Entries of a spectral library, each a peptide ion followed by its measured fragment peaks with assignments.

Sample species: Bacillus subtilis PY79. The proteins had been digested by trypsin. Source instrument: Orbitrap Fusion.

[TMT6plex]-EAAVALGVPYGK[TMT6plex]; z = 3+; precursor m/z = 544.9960
m/z=1633.874, ab=4.3
m/z=1569.870, ab=25.4
m/z=1475.747, ab=1.4
m/z=1411.740, ab=12.9
m/z=1394.720, ab=2.0
m/z=1255.611, ab=2.2
m/z=1253.617, ab=2.3
m/z=1212.612, ab=2.2
m/z=1012.567, ab=6.0
m/z=982.451, ab=5.1
m/z=947.659, ab=5.6
m/z=940.570, ab=3.3, assignment=b8
m/z=912.575, ab=2.1, assignment=a8
m/z=859.566, ab=1.5
m/z=859.512, ab=3.5
m/z=841.501, ab=56.9, assignment=b7
m/z=788.474, ab=2.4
m/z=784.479, ab=22.4, assignment=b6
m/z=770.463, ab=2.8
m/z=756.484, ab=2.3, assignment=a6
m/z=706.876, ab=4.2
m/z=693.416, ab=84.6, assignment=y4
m/z=689.406, ab=5.1
m/z=675.419, ab=2.9
m/z=671.395, ab=100.0, assignment=b5
m/z=643.400, ab=3.3, assignment=a5
m/z=606.347, ab=2.0
m/z=600.358, ab=61.3, assignment=b4
m/z=596.363, ab=50.7, assignment=y3
m/z=588.431, ab=1.8
m/z=572.363, ab=5.5, assignment=a4
m/z=558.311, ab=3.4
m/z=536.288, ab=2.2
m/z=528.307, ab=2.3
m/z=527.361, ab=4.4
m/z=517.338, ab=1.6
m/z=501.289, ab=37.1, assignment=b3
m/z=483.370, ab=1.5
m/z=475.346, ab=1.5
m/z=473.330, ab=2.6
m/z=473.293, ab=4.4, assignment=a3
m/z=447.315, ab=6.1
m/z=446.266, ab=1.5
m/z=433.299, ab=53.4, assignment=y2
m/z=431.290, ab=1.4
m/z=430.252, ab=11.2, assignment=b2
m/z=402.256, ab=2.1, assignment=a2
m/z=376.277, ab=27.7, assignment=y1
m/z=359.214, ab=6.4, assignment=b1
m/z=345.199, ab=1.7
m/z=331.219, ab=3.0, assignment=a1
m/z=325.163, ab=1.4
m/z=313.245, ab=2.5
m/z=261.124, ab=2.9, assignment=internal-PY
m/z=259.268, ab=68.6
m/z=248.182, ab=8.9
m/z=233.129, ab=15.6, assignment=internal-PY-CO
m/z=230.171, ab=25.3, assignment=cleaved tag
m/z=188.160, ab=1.9
m/z=185.129, ab=1.5, assignment=internal-AL
m/z=176.160, ab=3.4
m/z=136.076, ab=5.4, assignment=Y immonium
m/z=120.081, ab=1.8
m/z=110.072, ab=3.1
Est. probability: 0.99